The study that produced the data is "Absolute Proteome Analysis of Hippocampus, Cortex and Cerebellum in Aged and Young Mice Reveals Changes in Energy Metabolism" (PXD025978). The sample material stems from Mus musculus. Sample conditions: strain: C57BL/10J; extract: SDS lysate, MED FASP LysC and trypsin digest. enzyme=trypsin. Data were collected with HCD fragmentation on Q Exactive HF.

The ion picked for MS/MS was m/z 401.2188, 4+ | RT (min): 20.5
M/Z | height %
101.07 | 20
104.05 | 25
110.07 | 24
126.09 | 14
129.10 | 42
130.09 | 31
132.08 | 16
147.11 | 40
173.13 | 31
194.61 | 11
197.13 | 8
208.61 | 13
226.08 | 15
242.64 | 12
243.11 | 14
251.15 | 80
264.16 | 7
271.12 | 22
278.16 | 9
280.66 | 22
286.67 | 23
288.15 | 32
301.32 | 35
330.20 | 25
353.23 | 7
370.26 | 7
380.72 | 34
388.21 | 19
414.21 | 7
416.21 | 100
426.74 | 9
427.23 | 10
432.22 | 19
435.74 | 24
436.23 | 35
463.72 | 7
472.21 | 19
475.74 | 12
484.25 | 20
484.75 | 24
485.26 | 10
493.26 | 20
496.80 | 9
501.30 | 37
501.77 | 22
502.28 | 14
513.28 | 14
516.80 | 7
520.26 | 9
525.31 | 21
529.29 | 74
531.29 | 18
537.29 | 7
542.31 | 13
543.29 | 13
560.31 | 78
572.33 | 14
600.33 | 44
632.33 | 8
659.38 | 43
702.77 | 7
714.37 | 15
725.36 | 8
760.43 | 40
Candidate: MRQLANQTVGRAEK
Estimated probability: 0.99
Other candidates: -
Mods: none | Chemical formula: C65H116N24O21S | Calculated monoisotopic mass: 1600.8468 Da | Cleavages seen: 9 of 13 | From protein: Rho GTPase-activating protein 44 (Arhgap44, Q5SSM3) | Order not shown by the fragments: M1-R2, G10-E13
Assignments: 416.21 -> b(3) | 560.31 -> y(5) | 529.29 -> b(4) | 600.33 -> b(5) | 659.38 -> y(6) | 129.10 -> y(1)-H2O | 760.43 -> y(7) | 147.11 -> y(1) | 501.30 -> a(4) | 436.23 -> y(8)-NH3++ | 380.72 -> y(7)++ | 288.15 -> b(2) | 130.09 -> y(1)-NH3 | 330.20 -> y(6)++ | 104.05 -> imm. M | 435.74 -> y(8)-H2O++ | 271.12 -> b(2)-NH3 | 501.77 -> y(9)++ | 280.66 -> y(5)++ | 493.26 -> y(9)-NH3++ | 101.07 -> imm. Q | 388.21 -> a(3) | 714.37 -> b(6) | 572.33 -> a(5) | 243.11 -> NQ internal | 542.31 -> y(5)-H2O | 208.61 -> b(3)++ | 427.23 -> QLAN internal | 463.72 -> b(8)-NH3++ | 414.21 -> GRAE internal | 537.29 -> y(10)++